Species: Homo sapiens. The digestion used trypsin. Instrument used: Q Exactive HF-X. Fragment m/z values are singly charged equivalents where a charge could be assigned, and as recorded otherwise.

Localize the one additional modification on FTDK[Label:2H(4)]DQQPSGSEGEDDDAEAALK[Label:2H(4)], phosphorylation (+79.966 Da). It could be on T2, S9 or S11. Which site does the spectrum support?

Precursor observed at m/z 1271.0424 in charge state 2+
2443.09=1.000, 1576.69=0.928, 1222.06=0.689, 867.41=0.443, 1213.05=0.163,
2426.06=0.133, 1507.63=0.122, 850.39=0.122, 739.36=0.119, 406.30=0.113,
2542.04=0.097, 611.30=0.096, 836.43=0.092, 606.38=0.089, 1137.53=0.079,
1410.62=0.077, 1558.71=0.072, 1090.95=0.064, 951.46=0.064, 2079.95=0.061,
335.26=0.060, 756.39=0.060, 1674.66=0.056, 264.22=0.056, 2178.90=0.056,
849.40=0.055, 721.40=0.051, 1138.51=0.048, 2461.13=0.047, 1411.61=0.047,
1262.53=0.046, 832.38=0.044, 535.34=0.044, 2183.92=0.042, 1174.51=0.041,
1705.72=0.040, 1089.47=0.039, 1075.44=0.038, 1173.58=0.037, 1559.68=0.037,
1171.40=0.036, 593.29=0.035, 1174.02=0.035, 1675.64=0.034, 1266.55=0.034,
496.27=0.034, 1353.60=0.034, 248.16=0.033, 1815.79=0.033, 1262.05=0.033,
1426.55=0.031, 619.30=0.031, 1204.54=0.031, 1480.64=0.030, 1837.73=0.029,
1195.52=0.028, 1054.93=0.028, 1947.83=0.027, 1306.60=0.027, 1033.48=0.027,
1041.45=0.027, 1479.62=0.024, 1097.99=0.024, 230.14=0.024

FTDK[Label:2H(4)]DQQPS[Phospho]GSEGEDDDAEAALK[Label:2H(4)], with S9 as the site. ion(s): y13 at 1353.60 and y14 at 1410.62 | fits: S9 | does not fit: S11. It is S9, and not T2, that fits b5 at 611.30, b6 at 739.36 and b7 at 867.41.

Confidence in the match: 99%
Marked peaks:
1576.69 y16-98
1222.06 precursor-98^2
867.41 b7
850.39 b7-17
739.36 b6
406.30 y4
611.30 b5
836.43 y8
606.38 y6
1137.53 y11
1410.62 y14
951.46 y9
2079.95 y20-98
335.26 y3
1674.66 y16
264.22 y2
849.40 b7-18
721.40 y7
1262.53 precursor-17^2
535.34 y5
1089.47 y20^2
593.29 b5-18
1266.55 y12
496.27 b4
1353.60 y13
248.16 internal-DK[Label:2H(4)]
1262.05 precursor-18^2
1837.73 b17-98
1054.93 b20-98^2
1947.83 y19-98
1033.48 b9-98
1479.62 y15-98
1097.99 y21-98^2